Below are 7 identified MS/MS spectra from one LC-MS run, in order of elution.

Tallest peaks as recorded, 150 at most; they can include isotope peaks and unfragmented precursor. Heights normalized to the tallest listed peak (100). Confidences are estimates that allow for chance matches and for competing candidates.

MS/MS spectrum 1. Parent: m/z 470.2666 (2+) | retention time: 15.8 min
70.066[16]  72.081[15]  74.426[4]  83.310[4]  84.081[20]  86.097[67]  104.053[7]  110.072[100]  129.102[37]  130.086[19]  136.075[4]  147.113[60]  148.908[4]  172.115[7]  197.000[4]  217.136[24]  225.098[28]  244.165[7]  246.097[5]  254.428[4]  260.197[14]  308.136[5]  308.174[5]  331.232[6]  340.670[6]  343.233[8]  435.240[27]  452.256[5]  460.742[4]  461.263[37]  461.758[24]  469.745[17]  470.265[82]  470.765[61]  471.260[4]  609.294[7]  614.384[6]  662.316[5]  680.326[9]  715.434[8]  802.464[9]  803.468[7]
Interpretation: HSTPSVALK
Reliability: 0.99
Bond coverage: 6 of 8 | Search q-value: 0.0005 | Precursor neutral mass: 938.519 Da
Fragment matches: 70.07 -> immonium P; 72.08 -> immonium V; 84.08 -> immonium K-NH3; 86.10 -> immonium L/I; 110.07 -> immonium H; 129.10 -> y1-H2O+; 130.09 -> y1-NH3+; 147.11 -> y1+; 225.10 -> b2+; 260.20 -> y2+; 308.14 -> b3-H2O+; 331.23 -> y3+; 340.67 -> b7++; 461.26 -> precursor-H2O++; 461.76 -> precursor-NH3++; 470.27 -> precursor++; 470.77 -> precursor++ M+1; 609.29 -> b6+; 614.38 -> y6+; 662.32 -> b7-H2O+; 680.33 -> b7+; 715.43 -> y7+; 802.46 -> y8+; 803.47 -> y8+ M+1

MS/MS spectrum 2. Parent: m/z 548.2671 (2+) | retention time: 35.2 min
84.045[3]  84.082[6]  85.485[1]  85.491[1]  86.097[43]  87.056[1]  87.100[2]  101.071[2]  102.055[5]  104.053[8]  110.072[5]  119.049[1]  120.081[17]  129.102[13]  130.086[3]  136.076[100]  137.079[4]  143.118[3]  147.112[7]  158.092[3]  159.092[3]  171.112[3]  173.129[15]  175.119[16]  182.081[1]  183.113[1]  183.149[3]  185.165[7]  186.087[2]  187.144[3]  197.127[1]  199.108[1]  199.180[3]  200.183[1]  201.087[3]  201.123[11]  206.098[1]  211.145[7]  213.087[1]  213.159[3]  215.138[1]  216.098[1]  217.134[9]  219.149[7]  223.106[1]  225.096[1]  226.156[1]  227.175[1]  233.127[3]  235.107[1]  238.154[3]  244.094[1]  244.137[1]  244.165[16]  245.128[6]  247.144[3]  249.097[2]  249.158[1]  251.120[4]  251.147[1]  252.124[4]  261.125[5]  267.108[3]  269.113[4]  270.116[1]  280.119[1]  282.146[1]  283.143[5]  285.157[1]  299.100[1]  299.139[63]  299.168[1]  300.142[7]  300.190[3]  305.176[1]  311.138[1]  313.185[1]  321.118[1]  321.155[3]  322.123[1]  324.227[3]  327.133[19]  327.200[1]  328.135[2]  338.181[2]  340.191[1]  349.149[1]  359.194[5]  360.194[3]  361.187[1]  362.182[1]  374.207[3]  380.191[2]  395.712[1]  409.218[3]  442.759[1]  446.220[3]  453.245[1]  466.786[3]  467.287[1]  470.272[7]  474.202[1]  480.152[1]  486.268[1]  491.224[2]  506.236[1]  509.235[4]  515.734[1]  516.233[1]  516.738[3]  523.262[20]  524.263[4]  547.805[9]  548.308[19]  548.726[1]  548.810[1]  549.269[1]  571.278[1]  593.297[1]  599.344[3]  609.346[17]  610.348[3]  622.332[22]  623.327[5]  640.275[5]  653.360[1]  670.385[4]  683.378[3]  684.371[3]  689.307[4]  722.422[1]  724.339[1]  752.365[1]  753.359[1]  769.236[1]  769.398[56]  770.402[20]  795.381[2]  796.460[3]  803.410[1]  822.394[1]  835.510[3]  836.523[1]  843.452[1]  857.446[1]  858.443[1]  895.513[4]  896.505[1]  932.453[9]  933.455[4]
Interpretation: YYFVNAYR
Reliability: 0.99
Bond coverage: 7 of 7 | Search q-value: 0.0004 | Precursor neutral mass: 1094.520 Da
Fragment matches: 87.06 -> immonium N; 120.08 -> immonium F; 136.08 -> immonium Y; 137.08 -> immonium Y M+1; 158.09 -> y1-NH3+; 175.12 -> y1+; 186.09 -> internal-NA; 219.15 -> internal-FV-CO; 235.11 -> internal-AY; 247.14 -> internal-FV; 283.14 -> internal-YF-CO; 285.16 -> internal-VNA; 299.14 -> a2+; 300.14 -> a2+ M+1; 311.14 -> internal-YF; 321.16 -> y2-NH3+; 327.13 -> b2+; 328.14 -> b2+ M+1; 338.18 -> y2+; 349.15 -> internal-NAY; 361.19 -> internal-FVN; 409.22 -> y3+; 474.20 -> b3+; 506.24 -> y4-NH3+; 523.26 -> y4+; 524.26 -> y4+ M+1; 622.33 -> y5+; 752.37 -> y6-NH3+; 769.40 -> y6+; 770.40 -> y6+ M+1; 932.45 -> y7+; 933.46 -> y7+ M+1

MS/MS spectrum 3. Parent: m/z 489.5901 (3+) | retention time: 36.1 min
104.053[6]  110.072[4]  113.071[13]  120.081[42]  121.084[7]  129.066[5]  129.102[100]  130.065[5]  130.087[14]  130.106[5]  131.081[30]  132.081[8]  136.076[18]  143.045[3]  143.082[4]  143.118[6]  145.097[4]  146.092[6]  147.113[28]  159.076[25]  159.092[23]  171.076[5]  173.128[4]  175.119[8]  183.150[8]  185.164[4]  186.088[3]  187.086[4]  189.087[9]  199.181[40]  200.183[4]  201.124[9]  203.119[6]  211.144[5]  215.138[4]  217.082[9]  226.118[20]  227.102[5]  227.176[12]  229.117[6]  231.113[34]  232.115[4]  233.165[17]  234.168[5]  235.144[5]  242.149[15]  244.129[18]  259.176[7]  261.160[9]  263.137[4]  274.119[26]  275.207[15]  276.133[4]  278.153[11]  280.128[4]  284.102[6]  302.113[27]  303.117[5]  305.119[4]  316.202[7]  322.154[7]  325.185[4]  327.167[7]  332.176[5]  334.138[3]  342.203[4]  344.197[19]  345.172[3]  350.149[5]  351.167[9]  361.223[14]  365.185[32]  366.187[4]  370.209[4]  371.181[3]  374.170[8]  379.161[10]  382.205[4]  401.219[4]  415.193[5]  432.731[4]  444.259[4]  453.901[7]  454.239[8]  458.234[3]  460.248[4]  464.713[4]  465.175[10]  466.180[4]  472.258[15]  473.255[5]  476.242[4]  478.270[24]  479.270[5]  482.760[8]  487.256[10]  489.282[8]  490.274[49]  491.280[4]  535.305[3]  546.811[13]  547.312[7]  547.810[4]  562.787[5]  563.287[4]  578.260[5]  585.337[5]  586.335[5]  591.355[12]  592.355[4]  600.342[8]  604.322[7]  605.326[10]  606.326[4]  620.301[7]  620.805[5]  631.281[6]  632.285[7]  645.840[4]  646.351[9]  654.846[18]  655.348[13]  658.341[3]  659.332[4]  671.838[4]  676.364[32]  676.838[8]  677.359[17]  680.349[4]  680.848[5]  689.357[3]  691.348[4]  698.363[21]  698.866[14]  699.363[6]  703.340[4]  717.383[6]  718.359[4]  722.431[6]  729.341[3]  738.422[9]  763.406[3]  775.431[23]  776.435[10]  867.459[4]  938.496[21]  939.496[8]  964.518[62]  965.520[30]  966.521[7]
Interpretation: ASTDKPEFLISMK
Reliability: 0.99
Bond coverage: 12 of 12 | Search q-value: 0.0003 | Precursor neutral mass: 1465.748 Da
Fragment matches: 104.05 -> immonium M; 120.08 -> immonium F; 121.08 -> immonium F M+1; 129.10 -> y1-H2O+; 130.09 -> y1-NH3+; 130.11 -> y1-H2O+ M+1; 131.08 -> a2+; 147.11 -> y1+; 159.08 -> b2+; 278.15 -> y2+; 365.19 -> y3+; 366.19 -> y3+ M+1; 374.17 -> internal-PEF; 478.27 -> y4+; 479.27 -> y4+ M+1; 482.76 -> y8++; 487.26 -> internal-PEFL; 546.81 -> y9++; 547.31 -> y9++ M+1; 547.81 -> y9++ M+2; 591.36 -> y5+; 592.36 -> y5+ M+1; 600.34 -> internal-PEFLI; 604.32 -> y10++; 645.84 -> y11-H2O++; 654.85 -> y11++; 655.35 -> y11++ M+1; 689.36 -> y12-H2O++; 698.36 -> y12++; 698.87 -> y12++ M+1; 699.36 -> y12++ M+2; 729.34 -> b7+; 738.42 -> y6+; 867.46 -> y7+; 964.52 -> y8+; 965.52 -> y8+ M+1; 966.52 -> y8+ M+2
Apparently also in the isolation window: ILDWYVANTDKK [z=3] - 227.18 -> b2+; 275.21 -> y2+; 342.20 -> b3+; 491.28 -> y4+; 605.33 -> y5+; 676.36 -> y6+; 691.35 -> b5+; 775.43 -> y7+; 938.50 -> y8+

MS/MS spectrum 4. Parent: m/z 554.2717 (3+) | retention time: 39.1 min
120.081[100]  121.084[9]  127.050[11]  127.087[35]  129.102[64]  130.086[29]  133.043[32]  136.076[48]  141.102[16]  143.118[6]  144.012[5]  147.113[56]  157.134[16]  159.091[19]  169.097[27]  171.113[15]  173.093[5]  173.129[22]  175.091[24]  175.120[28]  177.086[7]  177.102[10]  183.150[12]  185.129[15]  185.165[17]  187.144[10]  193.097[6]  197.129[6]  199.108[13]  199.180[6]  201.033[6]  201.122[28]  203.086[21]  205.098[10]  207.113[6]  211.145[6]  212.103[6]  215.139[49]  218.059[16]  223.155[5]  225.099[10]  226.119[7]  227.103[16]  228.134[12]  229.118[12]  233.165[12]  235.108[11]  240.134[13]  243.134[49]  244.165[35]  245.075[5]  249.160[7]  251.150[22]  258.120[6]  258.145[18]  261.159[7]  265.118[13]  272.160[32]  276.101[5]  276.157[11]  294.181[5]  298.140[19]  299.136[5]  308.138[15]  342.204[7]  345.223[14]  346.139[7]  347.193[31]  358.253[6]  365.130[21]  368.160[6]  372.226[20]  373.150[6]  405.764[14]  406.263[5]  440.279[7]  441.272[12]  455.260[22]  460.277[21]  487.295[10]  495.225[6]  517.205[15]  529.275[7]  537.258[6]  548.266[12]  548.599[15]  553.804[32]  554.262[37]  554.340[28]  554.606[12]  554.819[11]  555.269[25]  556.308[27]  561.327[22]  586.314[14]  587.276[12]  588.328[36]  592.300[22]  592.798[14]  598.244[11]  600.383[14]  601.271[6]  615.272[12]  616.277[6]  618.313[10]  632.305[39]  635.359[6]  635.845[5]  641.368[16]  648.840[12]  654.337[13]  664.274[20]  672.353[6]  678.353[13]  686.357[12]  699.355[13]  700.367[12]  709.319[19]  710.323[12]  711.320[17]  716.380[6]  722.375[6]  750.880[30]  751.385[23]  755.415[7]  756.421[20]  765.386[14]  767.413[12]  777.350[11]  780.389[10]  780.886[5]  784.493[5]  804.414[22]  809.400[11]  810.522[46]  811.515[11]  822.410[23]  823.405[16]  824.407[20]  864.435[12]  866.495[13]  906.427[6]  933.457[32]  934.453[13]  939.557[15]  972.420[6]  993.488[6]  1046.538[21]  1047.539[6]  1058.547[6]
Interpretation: C[+57.0215]GFLHLEDQTLAEK
Reliability: 0.99
Bond coverage: 13 of 13 | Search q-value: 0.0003 | Precursor neutral mass: 1659.793 Da
Fragment matches: 120.08 -> immonium F; 121.08 -> immonium F M+1; 129.10 -> y1-H2O+; 130.09 -> y1-NH3+; 133.04 -> a1+; 147.11 -> y1+; 218.06 -> b2+; 258.15 -> y2-H2O+; 272.16 -> y5-H2O++; 276.16 -> y2+; 299.14 -> b5-H2O++; 308.14 -> b5++; 347.19 -> y3+; 365.13 -> b3+; 460.28 -> y4+; 548.27 -> precursor-H2O+++; 548.60 -> precursor-NH3+++; 561.33 -> y5+; 587.28 -> a5+; 592.30 -> y10++; 592.80 -> y10++ M+1; 601.27 -> b10++; 615.27 -> b5+; 616.28 -> b5+ M+1; 648.84 -> y11++; 672.35 -> y6-NH3+; 722.38 -> y12++; 750.88 -> y13++; 751.39 -> y13++ M+1; 804.41 -> y7+; 933.46 -> y8+; 934.45 -> y8+ M+1; 972.42 -> b8+; 1046.54 -> y9+; 1047.54 -> y9+ M+1

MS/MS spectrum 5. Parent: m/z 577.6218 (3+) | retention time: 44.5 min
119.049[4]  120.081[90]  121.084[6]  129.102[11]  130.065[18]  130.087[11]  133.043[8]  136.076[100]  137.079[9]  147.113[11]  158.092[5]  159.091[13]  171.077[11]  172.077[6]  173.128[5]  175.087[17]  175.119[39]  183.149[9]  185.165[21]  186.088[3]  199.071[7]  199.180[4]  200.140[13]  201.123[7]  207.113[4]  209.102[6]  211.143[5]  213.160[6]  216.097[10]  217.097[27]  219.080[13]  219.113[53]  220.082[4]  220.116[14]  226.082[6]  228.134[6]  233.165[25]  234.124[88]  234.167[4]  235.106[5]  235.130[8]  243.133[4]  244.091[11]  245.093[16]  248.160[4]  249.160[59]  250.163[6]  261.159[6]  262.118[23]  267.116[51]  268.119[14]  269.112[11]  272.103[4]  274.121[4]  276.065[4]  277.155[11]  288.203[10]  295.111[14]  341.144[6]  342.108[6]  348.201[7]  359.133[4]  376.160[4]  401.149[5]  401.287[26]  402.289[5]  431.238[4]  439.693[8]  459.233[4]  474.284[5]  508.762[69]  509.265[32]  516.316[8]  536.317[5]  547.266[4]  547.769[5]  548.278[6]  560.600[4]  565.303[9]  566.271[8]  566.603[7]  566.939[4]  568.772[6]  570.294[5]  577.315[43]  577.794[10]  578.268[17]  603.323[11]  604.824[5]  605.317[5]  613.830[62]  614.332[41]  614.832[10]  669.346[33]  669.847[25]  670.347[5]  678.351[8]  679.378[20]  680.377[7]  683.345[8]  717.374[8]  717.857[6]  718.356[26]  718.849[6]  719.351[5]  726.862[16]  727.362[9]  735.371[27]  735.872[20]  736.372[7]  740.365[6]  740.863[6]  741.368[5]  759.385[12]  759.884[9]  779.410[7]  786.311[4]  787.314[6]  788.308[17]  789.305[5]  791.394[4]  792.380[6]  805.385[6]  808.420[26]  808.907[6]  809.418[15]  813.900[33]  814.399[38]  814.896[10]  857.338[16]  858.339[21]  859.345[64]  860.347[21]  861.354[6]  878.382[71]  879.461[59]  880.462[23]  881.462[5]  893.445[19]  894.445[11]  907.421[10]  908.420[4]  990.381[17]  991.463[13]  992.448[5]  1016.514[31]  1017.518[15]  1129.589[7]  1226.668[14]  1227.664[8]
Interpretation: NFNEPLHAEYDLIR
Reliability: 0.99
Bond coverage: 13 of 13 | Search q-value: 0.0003 | Precursor neutral mass: 1729.844 Da
Fragment matches: 120.08 -> immonium F; 121.08 -> immonium F M+1; 136.08 -> immonium Y; 137.08 -> immonium Y M+1; 158.09 -> y1-NH3+; 175.12 -> y1+; 183.15 -> internal-PL-CO; 209.10 -> internal-HA; 211.14 -> internal-PL; 216.10 -> internal-NE-CO; 226.08 -> internal-NE-H2O; 234.12 -> a2+; 244.09 -> internal-NE; 245.09 -> b2-NH3+; 262.12 -> b2+; 288.20 -> y2+; 341.14 -> internal-NEP; 348.20 -> internal-PLH; 359.13 -> b3-NH3+; 376.16 -> b3+; 401.29 -> y3+; 402.29 -> y3+ M+1; 508.76 -> y8++; 509.27 -> y8++ M+1; 516.32 -> y4+; 565.30 -> y9++; 604.82 -> y10-H2O++; 605.32 -> y10-NH3++; 613.83 -> y10++; 614.33 -> y10++ M+1; 614.83 -> y10++ M+2; 669.35 -> y11-H2O++; 669.85 -> y11-H2O++ M+1; 670.35 -> y11-H2O++ M+2; 678.35 -> y11++; 679.38 -> y5+; 680.38 -> y5+ M+1; 726.86 -> y12-NH3++; 727.36 -> y12-NH3++ M+1; 735.37 -> y12++; 735.87 -> y12++ M+1; 736.37 -> y12++ M+2; 791.39 -> y6-NH3+; 808.42 -> y6+; 808.91 -> y13++; 809.42 -> y6+ M+1; 879.46 -> y7+; 880.46 -> y7+ M+1; 881.46 -> y7+ M+2; 1016.51 -> y8+; 1017.52 -> y8+ M+1; 1129.59 -> y9+

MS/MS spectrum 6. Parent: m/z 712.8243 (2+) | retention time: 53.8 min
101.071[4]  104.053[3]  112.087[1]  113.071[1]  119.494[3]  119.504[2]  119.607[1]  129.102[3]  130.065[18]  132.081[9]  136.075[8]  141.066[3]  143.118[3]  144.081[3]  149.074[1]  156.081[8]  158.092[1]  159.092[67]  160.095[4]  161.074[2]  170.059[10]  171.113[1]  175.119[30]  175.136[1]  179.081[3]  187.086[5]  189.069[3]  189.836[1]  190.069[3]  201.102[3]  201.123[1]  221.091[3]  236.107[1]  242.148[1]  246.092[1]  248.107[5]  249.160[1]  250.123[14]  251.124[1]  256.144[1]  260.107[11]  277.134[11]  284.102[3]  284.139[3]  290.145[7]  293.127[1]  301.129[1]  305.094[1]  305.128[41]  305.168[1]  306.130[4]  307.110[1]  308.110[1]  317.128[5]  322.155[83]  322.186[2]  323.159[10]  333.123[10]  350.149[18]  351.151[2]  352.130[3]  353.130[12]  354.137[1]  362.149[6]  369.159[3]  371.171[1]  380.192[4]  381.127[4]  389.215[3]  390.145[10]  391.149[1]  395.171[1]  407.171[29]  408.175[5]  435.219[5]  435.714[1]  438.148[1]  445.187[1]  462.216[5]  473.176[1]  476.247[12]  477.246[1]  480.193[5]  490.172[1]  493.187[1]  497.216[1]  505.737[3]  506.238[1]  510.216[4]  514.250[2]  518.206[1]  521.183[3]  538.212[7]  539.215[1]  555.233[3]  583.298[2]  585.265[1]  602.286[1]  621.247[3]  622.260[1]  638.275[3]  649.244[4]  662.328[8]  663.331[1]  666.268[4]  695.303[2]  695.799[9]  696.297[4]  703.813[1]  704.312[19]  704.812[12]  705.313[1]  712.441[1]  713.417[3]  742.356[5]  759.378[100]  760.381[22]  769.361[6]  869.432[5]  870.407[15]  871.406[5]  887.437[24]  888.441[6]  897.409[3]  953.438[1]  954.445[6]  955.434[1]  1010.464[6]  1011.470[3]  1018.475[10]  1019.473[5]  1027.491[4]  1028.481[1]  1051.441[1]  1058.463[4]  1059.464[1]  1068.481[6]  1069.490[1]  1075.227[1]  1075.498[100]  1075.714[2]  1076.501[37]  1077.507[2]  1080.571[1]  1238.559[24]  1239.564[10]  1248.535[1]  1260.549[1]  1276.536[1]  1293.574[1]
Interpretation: WYGMQPWSVDR
Reliability: 0.99
Bond coverage: 10 of 10 | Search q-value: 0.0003 | Precursor neutral mass: 1423.634 Da
Fragment matches: 101.07 -> immonium Q; 104.05 -> immonium M; 112.09 -> immonium R-NH3; 136.08 -> immonium Y; 158.09 -> y1-NH3+; 159.09 -> immonium W; 160.10 -> immonium W M+1; 161.07 -> internal-GM-CO; 175.12 -> y1+; 189.07 -> internal-GM; 221.09 -> internal-YG; 256.14 -> internal-PW-CO; 260.11 -> internal-MQ; 284.14 -> internal-PW; 290.15 -> y2+; 317.13 -> internal-GMQ; 322.16 -> a2+; 323.16 -> a2+ M+1; 350.15 -> b2+; 351.15 -> b2+ M+1; 352.13 -> internal-YGM; 371.17 -> internal-PWS; 380.19 -> y6++; 389.22 -> y3+; 407.17 -> b3+; 408.18 -> b3+ M+1; 435.22 -> y7-H2O++; 476.25 -> y4+; 477.25 -> y4+ M+1; 480.19 -> internal-YGMQ; 510.22 -> a4+; 538.21 -> b4+; 539.22 -> b4+ M+1; 585.27 -> internal-PWSVD; 638.28 -> a5+; 649.24 -> b5-NH3+; 662.33 -> y5+; 663.33 -> y5+ M+1; 666.27 -> b5+; 703.81 -> precursor-H2O++; 704.31 -> precursor-NH3++; 704.81 -> precursor-NH3++ M+1; 705.31 -> precursor-NH3++ M+2; 742.36 -> y6-NH3+; 759.38 -> y6+; 760.38 -> y6+ M+1; 869.43 -> y7-H2O+; 870.41 -> y7-NH3+; 871.41 -> y7-NH3+ M+1; 887.44 -> y7+; 888.44 -> y7+ M+1; 1018.48 -> y8+; 1019.47 -> y8+ M+1; 1058.46 -> y9-NH3+; 1059.46 -> y9-NH3+ M+1; 1075.50 -> y9+; 1076.50 -> y9+ M+1; 1077.51 -> y9+ M+2; 1238.56 -> y10+; 1239.56 -> y10+ M+1

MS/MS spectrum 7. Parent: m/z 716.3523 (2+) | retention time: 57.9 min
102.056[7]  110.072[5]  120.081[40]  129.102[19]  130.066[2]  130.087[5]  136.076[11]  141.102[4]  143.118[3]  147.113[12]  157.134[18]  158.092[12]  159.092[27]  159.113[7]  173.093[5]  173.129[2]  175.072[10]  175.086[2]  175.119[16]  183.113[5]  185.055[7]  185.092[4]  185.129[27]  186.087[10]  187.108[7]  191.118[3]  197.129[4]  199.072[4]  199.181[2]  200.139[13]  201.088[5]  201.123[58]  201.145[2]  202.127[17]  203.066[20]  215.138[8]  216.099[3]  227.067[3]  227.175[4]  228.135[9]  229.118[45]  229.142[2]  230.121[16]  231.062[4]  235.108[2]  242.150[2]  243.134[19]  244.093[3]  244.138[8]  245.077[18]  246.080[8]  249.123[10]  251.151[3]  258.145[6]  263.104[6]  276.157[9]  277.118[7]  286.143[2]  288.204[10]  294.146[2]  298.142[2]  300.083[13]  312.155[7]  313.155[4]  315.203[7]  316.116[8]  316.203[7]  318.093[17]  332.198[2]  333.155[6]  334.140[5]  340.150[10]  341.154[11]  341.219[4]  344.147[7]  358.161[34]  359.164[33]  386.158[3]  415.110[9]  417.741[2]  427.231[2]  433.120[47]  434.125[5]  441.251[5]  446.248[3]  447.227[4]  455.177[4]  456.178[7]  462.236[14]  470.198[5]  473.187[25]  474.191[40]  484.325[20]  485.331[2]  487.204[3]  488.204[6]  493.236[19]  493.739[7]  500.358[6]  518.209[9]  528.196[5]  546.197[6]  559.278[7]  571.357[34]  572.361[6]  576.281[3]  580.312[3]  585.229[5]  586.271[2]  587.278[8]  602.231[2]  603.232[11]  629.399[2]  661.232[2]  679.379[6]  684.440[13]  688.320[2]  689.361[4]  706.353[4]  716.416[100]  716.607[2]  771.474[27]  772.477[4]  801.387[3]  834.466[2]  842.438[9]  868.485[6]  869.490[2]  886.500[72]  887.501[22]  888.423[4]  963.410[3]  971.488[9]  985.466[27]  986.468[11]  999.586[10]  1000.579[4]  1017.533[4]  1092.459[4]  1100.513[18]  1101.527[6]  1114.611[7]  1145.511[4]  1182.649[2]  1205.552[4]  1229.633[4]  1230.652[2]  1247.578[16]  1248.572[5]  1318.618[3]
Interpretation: DSDDIDSLSPVLR
Reliability: 0.99
Bond coverage: 10 of 12 | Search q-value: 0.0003 | Precursor neutral mass: 1430.690 Da
Fragment matches: 158.09 -> y1-NH3+; 175.07 -> a2+; 175.12 -> y1+; 185.06 -> b2-H2O+; 203.07 -> b2+; 288.20 -> y2+; 300.08 -> b3-H2O+; 318.09 -> b3+; 344.15 -> internal-DDI; 415.11 -> b4-H2O+; 433.12 -> b4+; 434.13 -> b4+ M+1; 484.33 -> y4+; 485.33 -> y4+ M+1; 528.20 -> b5-H2O+; 571.36 -> y5+; 572.36 -> y5+ M+1; 661.23 -> b6+; 684.44 -> y6+; 771.47 -> y7+; 772.48 -> y7+ M+1; 868.49 -> y8-H2O+; 869.49 -> y8-H2O+ M+1; 886.50 -> y8+; 887.50 -> y8+ M+1; 999.59 -> y9+; 1114.61 -> y10+; 1229.63 -> y11+
Apparently also in the isolation window: AEDVTNILNWEK [z=2] - 147.11 -> y1+; 201.09 -> b2+; 276.16 -> y2+; 316.12 -> b3+; 462.24 -> y3+; 576.28 -> y4+; 689.36 -> y5+; 1017.53 -> y8+

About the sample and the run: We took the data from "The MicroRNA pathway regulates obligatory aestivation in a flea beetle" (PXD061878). Origin (species): Psylliodes chrysocephalus. Experimental condition: material: whole body, adult females (pool of 4). The protease used was trypsin. Instrument and fragmentation method: Q Exactive, HCD.